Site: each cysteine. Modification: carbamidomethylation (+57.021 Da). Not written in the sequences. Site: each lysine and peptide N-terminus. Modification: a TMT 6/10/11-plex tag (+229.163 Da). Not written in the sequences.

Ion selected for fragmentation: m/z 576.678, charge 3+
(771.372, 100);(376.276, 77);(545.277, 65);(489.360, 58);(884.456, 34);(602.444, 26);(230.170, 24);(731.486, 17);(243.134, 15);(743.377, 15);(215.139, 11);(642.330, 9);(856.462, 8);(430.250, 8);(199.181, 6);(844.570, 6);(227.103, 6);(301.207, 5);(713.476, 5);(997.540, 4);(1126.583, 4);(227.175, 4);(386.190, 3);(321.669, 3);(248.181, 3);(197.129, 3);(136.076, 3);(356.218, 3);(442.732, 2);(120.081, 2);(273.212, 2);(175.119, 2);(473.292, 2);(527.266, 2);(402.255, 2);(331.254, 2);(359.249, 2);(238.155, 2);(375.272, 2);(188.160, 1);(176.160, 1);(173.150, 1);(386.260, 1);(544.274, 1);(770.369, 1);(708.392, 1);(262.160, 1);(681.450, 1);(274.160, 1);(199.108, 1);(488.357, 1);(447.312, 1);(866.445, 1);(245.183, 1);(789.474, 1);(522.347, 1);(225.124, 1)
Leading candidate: AEDPEILELLK (confident, 99%)
Modifications: only the fixed ones; Formula: C73[13C]8H136N14[15N]2O24; Calculated monoisotopic mass: 1727.0122 Da
Peak assignments:
199.108  internal-PE-CO
199.181  internal-IL-CO
215.139  internal-EI-CO
225.124  internal-EI-H2O
227.103  internal-PE
227.175  internal-IL
230.170  tag ion
243.134  internal-EI
245.183  y2^2
273.212  a1
301.207  b1
356.218  internal-EIL
359.249  y1-NH3
376.276  y1
402.255  a2
430.250  b2
489.360  y2
527.266  b3-H2O
545.277  b3
602.444  y3
642.330  b4
713.476  y4-H2O
731.486  y4
743.377  a5
771.372  b5
844.570  y5
856.462  a6
866.445  b6-H2O
884.456  b6
997.540  b7
1126.583  b8

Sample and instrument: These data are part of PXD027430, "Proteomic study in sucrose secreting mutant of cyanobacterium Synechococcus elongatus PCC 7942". The sample was taken from Synechococcus elongatus PCC 7942 = FACHB-805. Recorded for this sample: strain: PCC 7942. Protease for the digest: trypsin. Mass spectrometer: Q Exactive HF.